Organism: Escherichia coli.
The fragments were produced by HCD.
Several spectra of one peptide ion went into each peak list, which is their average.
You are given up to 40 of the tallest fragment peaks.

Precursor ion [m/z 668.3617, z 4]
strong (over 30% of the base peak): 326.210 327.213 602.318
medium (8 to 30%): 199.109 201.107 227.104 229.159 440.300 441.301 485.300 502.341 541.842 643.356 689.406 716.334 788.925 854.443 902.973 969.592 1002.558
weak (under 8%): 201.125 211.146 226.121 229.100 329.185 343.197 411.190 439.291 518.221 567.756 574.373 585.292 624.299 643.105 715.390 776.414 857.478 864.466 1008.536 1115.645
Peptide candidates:
1. TPELNLFKESWQDLPQNKLTIR (confidence 90%)
Bond coverage: 6 of 21
From protein: Glucose-6-phosphate 1-dehydrogenase (zwf, P0AC53)
Fragment matches:
969.592 y8
485.300 y8^2
541.842 y9^2
199.109 b2
643.356 y21^4 13C
502.341 y4
643.105 y21^4
864.466 y14^2